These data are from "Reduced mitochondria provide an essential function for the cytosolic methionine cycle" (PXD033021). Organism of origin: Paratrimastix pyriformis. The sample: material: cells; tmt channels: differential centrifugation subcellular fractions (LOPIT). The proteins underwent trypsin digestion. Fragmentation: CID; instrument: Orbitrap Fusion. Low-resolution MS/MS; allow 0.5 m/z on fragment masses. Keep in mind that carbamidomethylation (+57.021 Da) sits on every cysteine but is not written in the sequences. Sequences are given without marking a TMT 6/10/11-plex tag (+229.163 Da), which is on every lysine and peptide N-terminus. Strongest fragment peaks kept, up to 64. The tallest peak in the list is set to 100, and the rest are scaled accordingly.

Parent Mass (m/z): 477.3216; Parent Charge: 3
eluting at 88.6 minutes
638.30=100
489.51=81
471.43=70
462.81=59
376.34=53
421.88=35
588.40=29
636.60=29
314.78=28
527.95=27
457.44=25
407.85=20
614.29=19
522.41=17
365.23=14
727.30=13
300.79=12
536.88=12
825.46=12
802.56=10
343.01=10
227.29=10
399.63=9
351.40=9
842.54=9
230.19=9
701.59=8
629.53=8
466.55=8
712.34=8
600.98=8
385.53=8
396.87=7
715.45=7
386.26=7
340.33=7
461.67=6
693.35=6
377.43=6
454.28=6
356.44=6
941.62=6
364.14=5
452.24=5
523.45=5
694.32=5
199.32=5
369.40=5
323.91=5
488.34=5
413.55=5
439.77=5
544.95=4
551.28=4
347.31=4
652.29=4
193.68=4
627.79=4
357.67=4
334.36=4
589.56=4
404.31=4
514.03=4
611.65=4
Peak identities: 376.34 (y1 +K) | 489.51 (y2 +I) | 466.55 (y6++) | 386.26 (b1 +R) | 193.68 (b1++) | 300.79 (b3++ +LT) | 941.62 (b6 +LDI) | 527.95 (b7++ +I) | 457.44 (y6-H2O++) | 377.43 (y1 13C)
Proposed peptide: RLTLDIIK, highly likely
Precursor mass error: -0.3 ppm
Bonds covered: 5 of 7
Protein: adenosine deaminase (PAPYR_4924, A0ABQ8UL16)
Position in protein: 13-20
Taxon: Paratrimastix pyriformis
Neutral mass: 1428.943 Da